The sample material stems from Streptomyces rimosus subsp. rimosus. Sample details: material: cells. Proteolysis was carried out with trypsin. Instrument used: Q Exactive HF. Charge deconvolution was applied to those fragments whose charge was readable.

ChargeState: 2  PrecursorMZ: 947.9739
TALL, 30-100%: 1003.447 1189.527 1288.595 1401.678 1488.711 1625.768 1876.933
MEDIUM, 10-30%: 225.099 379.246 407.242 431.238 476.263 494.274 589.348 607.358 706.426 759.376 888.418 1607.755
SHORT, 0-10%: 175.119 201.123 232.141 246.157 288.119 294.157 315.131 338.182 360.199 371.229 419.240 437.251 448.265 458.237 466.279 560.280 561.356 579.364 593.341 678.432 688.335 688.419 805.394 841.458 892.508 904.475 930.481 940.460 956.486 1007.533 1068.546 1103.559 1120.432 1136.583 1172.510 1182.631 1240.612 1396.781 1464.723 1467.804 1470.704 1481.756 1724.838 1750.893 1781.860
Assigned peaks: 175.119: y1 +R | 232.141: y2 +G | 360.199: y3 +Q | 431.238: y4 +A | 560.280: y5 +E | 688.335: y6 +Q | 759.376: y7 +A | 888.418: y8 +E | 1003.447: y9 +D | 1189.527: y10 +W | 1288.595: y11 +V | 1401.678: y12 +L | 1488.711: y13 +S | 1625.768: y14 +H | 1724.838: y15 +V | 1781.860: y16 +G | 407.242: b4 | 494.274: b5 +S | 607.358: b6 +L | 706.426: b7 +V | 892.508: b8 +W | 1007.533: b9 +D | 1136.583: b10 +E | 1464.723: b13 +AQE | 1470.704: y13-18 | 1607.755: y14-18 | 476.263: b5-18 | 589.348: b6-18 | 688.419: b7-18 | 379.246: a4 | 466.279: a5 | 579.364: a6 | 678.432: a7 | 201.123: SL internal | 225.099: HS internal | 294.157: GVH internal | 338.182: HSL internal | 437.251: VHSL internal
Possible peptides:
1. LGVHSLVWDEAQEAQGR (confidence 99%)
Molecular formula: C82H127N25O27
Calculated monoisotopic mass: 1893.9333 Da
Mass error: -0.0 ppm
Bonds covered: 16 of 16
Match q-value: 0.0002
From protein: Catalase (katE, A0ABY3ZCM1)
Protein positions: 239-255
Protein's organism: Streptomyces rimosus
Neutral mass: 1893.933 Da